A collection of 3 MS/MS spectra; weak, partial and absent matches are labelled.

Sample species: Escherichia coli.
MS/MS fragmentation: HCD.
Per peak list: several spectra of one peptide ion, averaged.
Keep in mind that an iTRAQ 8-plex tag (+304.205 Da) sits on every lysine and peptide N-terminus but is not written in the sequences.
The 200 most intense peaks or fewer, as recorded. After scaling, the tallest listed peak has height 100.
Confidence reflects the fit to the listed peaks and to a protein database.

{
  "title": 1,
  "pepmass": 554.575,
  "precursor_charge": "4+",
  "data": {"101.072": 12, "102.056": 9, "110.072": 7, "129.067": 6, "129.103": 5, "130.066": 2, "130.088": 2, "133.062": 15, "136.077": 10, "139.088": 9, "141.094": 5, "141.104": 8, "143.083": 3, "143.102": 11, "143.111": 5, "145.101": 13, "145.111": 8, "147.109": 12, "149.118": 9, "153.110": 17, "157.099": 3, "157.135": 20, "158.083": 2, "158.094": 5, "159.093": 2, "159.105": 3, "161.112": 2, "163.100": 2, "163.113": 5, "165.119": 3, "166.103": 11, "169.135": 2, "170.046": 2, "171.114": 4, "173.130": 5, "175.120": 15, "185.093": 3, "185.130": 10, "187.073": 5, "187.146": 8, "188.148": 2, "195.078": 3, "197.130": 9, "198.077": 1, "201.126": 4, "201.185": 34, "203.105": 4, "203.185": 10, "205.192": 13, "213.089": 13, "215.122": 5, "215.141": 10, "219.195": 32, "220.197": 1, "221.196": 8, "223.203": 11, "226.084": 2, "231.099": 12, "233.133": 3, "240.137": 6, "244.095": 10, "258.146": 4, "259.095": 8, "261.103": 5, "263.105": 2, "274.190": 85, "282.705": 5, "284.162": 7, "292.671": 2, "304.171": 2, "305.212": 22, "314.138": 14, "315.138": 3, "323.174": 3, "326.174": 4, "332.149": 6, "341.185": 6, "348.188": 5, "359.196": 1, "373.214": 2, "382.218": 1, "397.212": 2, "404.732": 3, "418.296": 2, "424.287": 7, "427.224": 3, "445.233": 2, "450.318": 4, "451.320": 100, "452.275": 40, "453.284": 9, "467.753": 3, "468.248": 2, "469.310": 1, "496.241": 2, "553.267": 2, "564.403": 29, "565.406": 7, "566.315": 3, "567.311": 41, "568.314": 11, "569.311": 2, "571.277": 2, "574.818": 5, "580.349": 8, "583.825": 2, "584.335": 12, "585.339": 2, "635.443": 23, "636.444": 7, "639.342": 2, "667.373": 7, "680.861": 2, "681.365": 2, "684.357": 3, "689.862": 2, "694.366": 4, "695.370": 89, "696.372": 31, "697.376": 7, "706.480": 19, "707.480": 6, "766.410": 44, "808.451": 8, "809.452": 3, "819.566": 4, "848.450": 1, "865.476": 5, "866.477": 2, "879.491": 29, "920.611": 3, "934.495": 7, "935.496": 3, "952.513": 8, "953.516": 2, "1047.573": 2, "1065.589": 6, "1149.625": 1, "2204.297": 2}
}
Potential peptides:
#1 FN(deam)QIGSLTETLAAIK (confidence 99%)
Fragment matches:
451.320,y1
695.370,b3
274.190,y2-17^2
567.311,b2
696.372,b3 13C
564.403,y2
635.443,y3
305.212,tag ion
157.135,LA-28 internal
706.480,y4
314.138,TET-18 internal
213.089,TE-18 internal
231.099,TE internal
101.072,Q immonium
568.314,b2 13C
244.095,N(deam)Q internal
215.141,LT internal
185.130,LA internal
197.130,LT-18 internal
102.056,E immonium
952.513,b6
187.146,LT-28 internal
808.451,b4
934.495,b6-18
636.444,y3 13C
424.287,a1
565.406,y2 13C
697.376,b3 13C2
667.373,a3
707.480,y4 13C
1065.589,b7
332.149,TET internal
240.137,IGS-18 internal
173.130,SL-28 internal
282.705,y2^2
865.476,b5
171.114,IG internal
258.146,IGS internal
203.105,TE-28 internal
201.126,SL internal
819.566,y5
809.452,b4 13C
935.496,b6-18 13C
920.611,y6
143.083,AA internal
315.138,TET-18 internal 13C
445.233,LTET internal
953.516,b6 13C
1047.573,b7-18
188.148,LT-28 internal 13C
866.477,b5 13C
569.311,b2 13C2
848.450,b5-17
359.196,GSLT internal
1149.625,b8-17

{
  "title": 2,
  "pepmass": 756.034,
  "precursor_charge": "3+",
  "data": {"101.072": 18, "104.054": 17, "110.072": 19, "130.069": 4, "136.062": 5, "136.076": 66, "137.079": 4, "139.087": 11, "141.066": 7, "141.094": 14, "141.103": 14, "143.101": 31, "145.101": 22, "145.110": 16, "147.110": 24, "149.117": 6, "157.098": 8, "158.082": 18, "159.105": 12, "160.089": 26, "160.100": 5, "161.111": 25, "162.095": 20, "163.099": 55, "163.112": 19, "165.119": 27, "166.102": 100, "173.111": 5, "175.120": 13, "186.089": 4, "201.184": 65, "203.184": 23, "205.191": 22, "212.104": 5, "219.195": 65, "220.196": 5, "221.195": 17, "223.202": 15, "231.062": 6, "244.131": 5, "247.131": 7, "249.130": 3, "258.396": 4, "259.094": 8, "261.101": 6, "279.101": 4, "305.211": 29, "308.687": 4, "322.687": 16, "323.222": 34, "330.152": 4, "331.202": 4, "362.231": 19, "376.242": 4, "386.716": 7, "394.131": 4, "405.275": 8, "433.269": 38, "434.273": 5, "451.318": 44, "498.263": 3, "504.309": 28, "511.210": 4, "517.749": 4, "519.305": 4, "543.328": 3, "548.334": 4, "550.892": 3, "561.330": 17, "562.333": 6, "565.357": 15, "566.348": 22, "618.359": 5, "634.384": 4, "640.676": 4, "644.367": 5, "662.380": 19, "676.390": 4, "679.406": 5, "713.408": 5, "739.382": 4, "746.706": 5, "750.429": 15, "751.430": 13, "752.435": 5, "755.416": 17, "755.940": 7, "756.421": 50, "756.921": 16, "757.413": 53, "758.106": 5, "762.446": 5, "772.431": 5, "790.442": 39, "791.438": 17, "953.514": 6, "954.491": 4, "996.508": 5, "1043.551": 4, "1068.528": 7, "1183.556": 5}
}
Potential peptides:
#1 GAAGTQYDDSN(deam)MGQNK (confidence 98%)
Fragment matches:
136.076,Y immonium
451.318,y1
790.442,b6
433.269,b2
305.211,tag ion
504.309,b3
362.231,b1
662.380,b5
101.072,Q immonium
791.438,b6 13C
104.054,M immonium
561.330,b4
565.357,y2
405.275,a2
1068.528,b8
953.514,b7
562.333,b4 13C
644.367,b5-18
762.446,a6
772.431,b6-18
996.508,y6
434.273,b2 13C
1183.556,b9
676.390,y3-17
137.079,Y immonium 13C
394.131,YDD internal
548.334,y2-17
634.384,a5
543.328,b4-18

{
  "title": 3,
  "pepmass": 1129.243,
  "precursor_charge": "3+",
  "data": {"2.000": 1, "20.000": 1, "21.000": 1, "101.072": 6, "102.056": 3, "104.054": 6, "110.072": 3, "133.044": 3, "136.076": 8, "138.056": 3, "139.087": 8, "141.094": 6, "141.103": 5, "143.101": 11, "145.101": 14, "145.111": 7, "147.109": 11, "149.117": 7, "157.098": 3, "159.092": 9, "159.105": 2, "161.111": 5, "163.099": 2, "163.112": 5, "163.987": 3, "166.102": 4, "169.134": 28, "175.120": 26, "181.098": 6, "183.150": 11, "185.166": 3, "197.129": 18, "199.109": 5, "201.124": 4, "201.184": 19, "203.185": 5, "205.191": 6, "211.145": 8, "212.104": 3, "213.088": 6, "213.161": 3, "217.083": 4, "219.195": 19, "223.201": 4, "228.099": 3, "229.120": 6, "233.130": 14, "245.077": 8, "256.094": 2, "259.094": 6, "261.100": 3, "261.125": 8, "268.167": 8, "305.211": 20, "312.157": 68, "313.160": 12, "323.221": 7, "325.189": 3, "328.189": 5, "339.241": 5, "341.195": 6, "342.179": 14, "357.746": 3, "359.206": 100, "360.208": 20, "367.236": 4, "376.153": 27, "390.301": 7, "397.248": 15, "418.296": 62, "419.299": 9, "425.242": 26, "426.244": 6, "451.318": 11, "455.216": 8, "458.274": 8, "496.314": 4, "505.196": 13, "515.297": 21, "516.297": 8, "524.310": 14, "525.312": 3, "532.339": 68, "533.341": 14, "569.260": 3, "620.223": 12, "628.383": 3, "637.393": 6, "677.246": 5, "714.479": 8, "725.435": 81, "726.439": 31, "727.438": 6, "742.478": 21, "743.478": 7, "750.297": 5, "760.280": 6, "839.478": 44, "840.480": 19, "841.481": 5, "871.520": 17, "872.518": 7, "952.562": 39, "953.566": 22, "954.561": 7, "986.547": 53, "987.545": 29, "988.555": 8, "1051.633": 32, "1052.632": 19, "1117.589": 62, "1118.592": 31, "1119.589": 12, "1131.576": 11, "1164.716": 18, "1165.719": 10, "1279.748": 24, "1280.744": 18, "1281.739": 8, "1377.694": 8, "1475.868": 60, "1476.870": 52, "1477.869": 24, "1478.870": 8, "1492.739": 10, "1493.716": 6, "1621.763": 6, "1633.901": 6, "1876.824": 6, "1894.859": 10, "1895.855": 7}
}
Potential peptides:
#1 INPIEDM(ox)PYDEN(deam)GTPVDIVLNPLGVPSR (confidence 65%)
#2 INPIEDMPYDEN(deam)GTP(ox)VDIVLNPLGVPSR (confidence 20%)
#3 INPIEDMP(ox)YDEN(deam)GTPVDIVLNPLGVPSR (confidence 10%)
Localization is not certain.
Fragment matches, taking the likeliest candidate:
359.206,y3
725.435,y7
532.339,b2
312.157,PVD internal
418.296,b1
1475.868,y14
986.547,b6
1476.870,y14 13C
839.478,y8
952.562,y9
1051.633,y10
726.439,y7 13C
987.545,b6 13C
169.134,PV-28 internal
376.153,PYD internal
425.242,PVDI internal
175.120,y1
1279.748,y12
1477.869,y14 13C2
953.566,y9 13C
515.297,y5
742.478,b4
305.211,tag ion
360.208,y3 13C
1052.632,y10 13C
840.480,y8 13C
1280.744,y12 13C
1164.716,y11
197.129,PV internal
871.520,b5
233.130,PY-28 internal
533.341,b2 13C
524.310,PVDIV internal
342.179,y3-17
505.196,IEDM(ox) internal
620.223,PYDEN(deam) internal
313.160,PVD internal 13C
183.150,PI-28 internal
1165.719,y11 13C
419.299,b1 13C
268.167,PLG internal
714.479,a4
458.274,y4
516.297,y5 13C
211.145,PI internal
245.077,ED internal
261.125,PY internal
455.216,PIED internal
1478.870,y14 13C3
988.555,b6 13C2
1281.739,y12 13C2
136.076,Y immonium
954.561,y9 13C2
872.518,b5 13C
743.478,b4 13C
390.301,a1
104.054,M immonium
727.438,y7 13C2
341.195,y3-18
229.120,DI internal
426.244,PVDI internal 13C
181.098,TP-18 internal
637.393,PVDIVL internal
841.481,y8 13C2
328.189,VDI internal
677.246,PYDEN(deam)G internal
199.109,TP internal
367.236,PLGV internal
201.124,DI-28 internal
217.083,ED-28 internal
525.312,PVDIV internal 13C
157.098,GV internal
212.104,NP internal
628.383,y6
325.189,NPI internal
213.161,IV internal
102.056,E immonium
185.166,IV-28 internal